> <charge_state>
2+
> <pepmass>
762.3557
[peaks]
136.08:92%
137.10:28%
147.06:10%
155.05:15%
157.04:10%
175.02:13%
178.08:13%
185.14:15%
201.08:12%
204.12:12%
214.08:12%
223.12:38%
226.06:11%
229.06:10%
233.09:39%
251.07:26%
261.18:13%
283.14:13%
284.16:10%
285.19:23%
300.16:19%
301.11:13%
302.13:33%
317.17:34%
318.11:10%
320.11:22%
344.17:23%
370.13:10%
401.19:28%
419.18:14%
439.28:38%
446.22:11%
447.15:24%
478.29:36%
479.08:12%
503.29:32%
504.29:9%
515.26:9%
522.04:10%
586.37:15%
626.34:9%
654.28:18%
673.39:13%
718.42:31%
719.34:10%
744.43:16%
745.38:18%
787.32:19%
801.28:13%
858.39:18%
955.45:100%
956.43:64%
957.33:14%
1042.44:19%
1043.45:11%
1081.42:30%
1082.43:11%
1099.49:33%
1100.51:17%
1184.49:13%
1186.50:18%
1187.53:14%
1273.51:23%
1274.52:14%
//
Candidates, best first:
  YSSSGSPANSFHFK[Label:13C(6)15N(2)]: confident, 99%
PTMs: a heavy SILAC label on K14; Formula: C62[13C]6H94N16[15N]2O22; Mass error: +2.4 ppm; Intensity explained: 46%; Protein: Eukaryotic elongation factor 2 kinase (EEF2K, O00418); Taxon: Homo sapiens; Order taken from the database: Y1-S2
Assigned peaks:
155.05	y1
302.13	y2
439.28	y3
586.37	y4
673.39	y5
787.32	y6
858.39	y7
955.45	y8
478.29	y8++
1042.44	y9
1099.49	y10
1186.50	y11
1273.51	y12
251.07	b2
233.09	b2-H2O
320.11	b3-H2O
223.12	a2
956.43	y8 iso1
1043.45	y9 iso1
1100.51	y10 iso1
1187.53	y11 iso1
1274.52	y12 iso1

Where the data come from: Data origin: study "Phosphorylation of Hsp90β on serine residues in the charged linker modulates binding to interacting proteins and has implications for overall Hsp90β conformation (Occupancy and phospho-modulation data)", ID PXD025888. This one is from Homo sapiens. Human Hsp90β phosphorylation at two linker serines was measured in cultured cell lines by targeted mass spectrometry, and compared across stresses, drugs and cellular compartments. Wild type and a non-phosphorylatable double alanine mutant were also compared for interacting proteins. The peptides were measured on Orbitrap Fusion. MS2 resolution: low (0.5 m/z tolerance).